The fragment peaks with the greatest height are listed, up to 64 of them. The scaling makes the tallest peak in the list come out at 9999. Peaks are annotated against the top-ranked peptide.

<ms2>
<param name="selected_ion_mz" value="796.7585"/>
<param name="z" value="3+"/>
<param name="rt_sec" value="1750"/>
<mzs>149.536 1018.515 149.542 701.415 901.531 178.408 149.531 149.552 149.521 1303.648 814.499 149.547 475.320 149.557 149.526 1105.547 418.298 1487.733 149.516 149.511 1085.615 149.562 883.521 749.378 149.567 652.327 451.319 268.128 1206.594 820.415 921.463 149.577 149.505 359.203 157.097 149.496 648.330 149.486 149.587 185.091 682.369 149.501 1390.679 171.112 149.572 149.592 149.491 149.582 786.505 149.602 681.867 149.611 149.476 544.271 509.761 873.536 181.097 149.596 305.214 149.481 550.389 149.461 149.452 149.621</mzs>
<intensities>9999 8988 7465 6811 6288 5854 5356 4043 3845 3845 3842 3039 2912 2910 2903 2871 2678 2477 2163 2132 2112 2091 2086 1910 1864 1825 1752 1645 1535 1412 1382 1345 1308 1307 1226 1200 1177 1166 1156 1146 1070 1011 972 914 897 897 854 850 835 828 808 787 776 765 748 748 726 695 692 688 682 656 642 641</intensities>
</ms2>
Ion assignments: y_3 (359.203) | y_6 (648.330) | y_7 (749.378) | y_8 (820.415) | y_9 (921.463) | y_10 (1018.515) | y_10²⁺ (509.761) | y_11 (1105.547) | y_12 (1206.594) | y_13 (1303.648) | y_13²⁺ (652.327) | y_14 (1390.679) | y_15 (1487.733) | b_1 (418.298) | b_2 (475.320) | b_4 (701.415) | b_5 (814.499) | b_6 (901.531) | b_8 (1085.615) | y_5-NH3 (544.271) | b_6-H2O (883.521) | a_5 (786.505) | a_6 (873.536) | SP-CO internal (157.097) | SP internal (185.091) | tag ion (305.214)
Suggested sequence: (tmtpro)-LGPELSPSPTSPTATSTTPSR (0.99)
Modifications: a TMTpro tag on the N-terminus
Monoisotopic mass: 2387.2505 Da
Share of listed intensity explained: 45%
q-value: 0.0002

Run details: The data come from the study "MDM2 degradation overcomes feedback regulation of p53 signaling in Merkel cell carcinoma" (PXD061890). The sample was taken from Homo sapiens. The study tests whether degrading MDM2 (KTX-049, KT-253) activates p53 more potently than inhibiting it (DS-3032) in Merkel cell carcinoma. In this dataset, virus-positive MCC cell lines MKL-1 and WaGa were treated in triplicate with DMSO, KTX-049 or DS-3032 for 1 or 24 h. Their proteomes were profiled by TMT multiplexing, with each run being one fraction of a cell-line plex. Cells lysed in 8 M urea/EPPS, reduced (TCEP), alkylated (iodoacetamide), methanol-chloroform precipitated, trypsin digested, TMT labelled and fractionated; analysed on Orbitrap Fusion Lumos. Protease used: trypsin. These are HCD spectra acquired on Orbitrap Fusion Lumos.